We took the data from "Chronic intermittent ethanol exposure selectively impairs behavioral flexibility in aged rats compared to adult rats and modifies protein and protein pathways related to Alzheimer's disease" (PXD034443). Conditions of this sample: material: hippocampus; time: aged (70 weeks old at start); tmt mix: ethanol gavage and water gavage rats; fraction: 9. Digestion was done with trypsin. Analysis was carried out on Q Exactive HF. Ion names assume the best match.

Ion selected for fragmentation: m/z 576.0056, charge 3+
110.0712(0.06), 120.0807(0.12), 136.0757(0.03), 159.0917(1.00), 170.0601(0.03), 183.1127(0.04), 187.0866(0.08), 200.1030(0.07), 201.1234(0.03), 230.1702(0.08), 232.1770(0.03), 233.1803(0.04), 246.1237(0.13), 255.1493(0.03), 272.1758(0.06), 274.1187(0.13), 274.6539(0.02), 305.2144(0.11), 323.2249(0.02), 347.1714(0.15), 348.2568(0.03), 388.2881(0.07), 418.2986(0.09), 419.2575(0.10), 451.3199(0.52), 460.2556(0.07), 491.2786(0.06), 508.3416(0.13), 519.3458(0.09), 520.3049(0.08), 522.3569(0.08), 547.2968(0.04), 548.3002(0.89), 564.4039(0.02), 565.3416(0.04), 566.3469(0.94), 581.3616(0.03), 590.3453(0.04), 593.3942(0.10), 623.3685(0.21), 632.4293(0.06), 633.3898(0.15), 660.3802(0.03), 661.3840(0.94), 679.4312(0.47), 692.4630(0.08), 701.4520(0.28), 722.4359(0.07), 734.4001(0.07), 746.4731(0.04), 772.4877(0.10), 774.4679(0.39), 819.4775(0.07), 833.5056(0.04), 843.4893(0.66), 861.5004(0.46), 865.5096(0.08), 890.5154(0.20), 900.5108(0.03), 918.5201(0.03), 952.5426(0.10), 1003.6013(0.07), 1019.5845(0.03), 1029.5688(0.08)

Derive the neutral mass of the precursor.
Evaluating 3 × (m/z − 1.00728) gives 1724.995 Da.

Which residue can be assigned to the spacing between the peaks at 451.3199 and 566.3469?
The peaks are 115.0270 apart, matching aspartate (D) with residue mass 115.0269.

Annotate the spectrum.
159.09 is Imm-W; 183.11 is int. IS-H2O; 201.12 is int. IS; 246.12 is int. SW-CO; 274.12 is int. SW; 305.21 is whole tag; 419.26 is b1; 451.32 is y1; 520.30 is a2; 548.30 is b2; 566.35 is y2; 633.39 is a3; 661.38 is b3; 679.43 is y3; 746.47 is a4; 774.47 is b4; 833.51 is a5; 843.49 is b5-H2O; 861.50 is b5; 865.51 is y4; 952.54 is y5; 1029.57 is b6-H2O

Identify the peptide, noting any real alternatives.
(tmtpro)-NEIISWLDK(tmtpro), probability 0.99

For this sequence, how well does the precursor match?
With a calculated m/z of 576.0059, the error comes to -0.5 ppm.

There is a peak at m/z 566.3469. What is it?
m/z 566.3469 is assigned as y2, that is, the last 2 residues (DK), charge 1+.